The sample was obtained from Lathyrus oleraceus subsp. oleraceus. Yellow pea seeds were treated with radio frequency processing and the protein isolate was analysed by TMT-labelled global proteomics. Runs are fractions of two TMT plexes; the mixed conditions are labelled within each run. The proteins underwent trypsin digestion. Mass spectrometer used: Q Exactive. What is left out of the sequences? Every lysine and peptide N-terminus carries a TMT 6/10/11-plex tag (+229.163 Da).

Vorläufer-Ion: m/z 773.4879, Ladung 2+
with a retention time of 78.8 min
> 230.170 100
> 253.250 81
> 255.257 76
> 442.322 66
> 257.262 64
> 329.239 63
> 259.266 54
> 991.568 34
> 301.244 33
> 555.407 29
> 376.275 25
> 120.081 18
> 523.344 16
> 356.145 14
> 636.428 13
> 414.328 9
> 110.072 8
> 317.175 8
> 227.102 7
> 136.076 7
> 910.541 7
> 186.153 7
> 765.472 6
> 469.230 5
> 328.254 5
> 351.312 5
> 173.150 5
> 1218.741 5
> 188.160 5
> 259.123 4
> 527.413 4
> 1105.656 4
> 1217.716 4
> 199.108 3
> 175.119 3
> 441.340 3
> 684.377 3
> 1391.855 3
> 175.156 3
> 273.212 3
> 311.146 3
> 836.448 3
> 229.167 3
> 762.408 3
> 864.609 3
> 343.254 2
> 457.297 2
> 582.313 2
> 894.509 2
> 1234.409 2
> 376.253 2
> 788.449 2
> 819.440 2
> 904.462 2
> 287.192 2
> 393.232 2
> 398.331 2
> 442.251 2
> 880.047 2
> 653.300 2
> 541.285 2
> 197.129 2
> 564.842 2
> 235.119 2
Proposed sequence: VLLPEELFK
Certainty: 99%
Modified residues: only the fixed ones
Monoisotopic mass: 1544.9584 Da
Precursor mass error: +1.9 ppm
Intensity explained: 51%
Bond coverage: 8 of 8
Organism: Pisum sativum
Observed mass: 1544.961 Da
Peak annotations:
- 376.275: y1 +K
- 523.344: y2 +F
- 636.428: y3 +L
- 765.472: y4 +E
- 894.509: y5 +E
- 991.568: y6 +P
- 329.239: b1 +V
- 442.322: b2 +L
- 555.407: b3 +L
- 910.541: b6 +PEE
- 301.244: a1
- 414.328: a2
- 527.413: a3
- 356.145: int(PEE)
- 469.230: int(LPEE)
- 120.081: imm. F
- 230.170: tag ion